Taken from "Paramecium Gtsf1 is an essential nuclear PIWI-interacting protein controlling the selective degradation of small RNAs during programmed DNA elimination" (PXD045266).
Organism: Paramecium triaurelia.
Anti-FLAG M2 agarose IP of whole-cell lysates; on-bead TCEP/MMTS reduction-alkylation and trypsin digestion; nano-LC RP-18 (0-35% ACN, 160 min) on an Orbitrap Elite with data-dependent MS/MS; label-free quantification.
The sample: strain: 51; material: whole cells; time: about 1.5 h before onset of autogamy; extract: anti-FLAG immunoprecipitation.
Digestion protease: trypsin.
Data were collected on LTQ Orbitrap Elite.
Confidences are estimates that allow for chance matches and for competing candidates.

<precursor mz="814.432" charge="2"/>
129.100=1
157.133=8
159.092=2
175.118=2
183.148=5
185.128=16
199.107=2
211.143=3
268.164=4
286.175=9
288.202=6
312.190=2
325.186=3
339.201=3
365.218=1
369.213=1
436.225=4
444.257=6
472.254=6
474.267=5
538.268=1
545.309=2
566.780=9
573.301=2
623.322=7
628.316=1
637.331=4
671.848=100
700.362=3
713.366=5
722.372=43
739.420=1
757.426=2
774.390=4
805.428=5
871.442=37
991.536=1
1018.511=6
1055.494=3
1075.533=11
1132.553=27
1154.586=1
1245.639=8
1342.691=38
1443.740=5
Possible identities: {"AITPLGGFPHYGEIR": "99%"}
PTMs: none | Cleavages seen: 12 of 14 | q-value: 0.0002 | Measured neutral mass: 1626.849 Da
Assignments: 175.118 -> y1 | 288.202 -> y2 | 474.267 -> y4 | 637.331 -> y5 | 774.390 -> y6 | 871.442 -> y7 | 436.225 -> y7(2+) | 1018.511 -> y8 | 1075.533 -> y9 | 538.268 -> y9(2+) | 1132.553 -> y10 | 566.780 -> y10(2+) | 1245.639 -> y11 | 623.322 -> y11(2+) | 1342.691 -> y12 | 671.848 -> y12(2+) | 1443.740 -> y13 | 722.372 -> y13(2+) | 185.128 -> b2 | 286.175 -> b3 | 757.426 -> b8 | 991.536 -> b10 | 713.366 -> y13-H2O(2+) | 268.164 -> b3-H2O | 365.218 -> b4-H2O | 739.420 -> b8-H2O | 157.133 -> a2 | 805.428 -> precursor-H2O(2+) | 183.148 -> internal PL-CO | 199.107 -> internal TP | 211.143 -> internal PL | 312.190 -> internal ITP | 325.186 -> internal PLGG | 369.213 -> internal TPLG | 472.254 -> internal PLGGF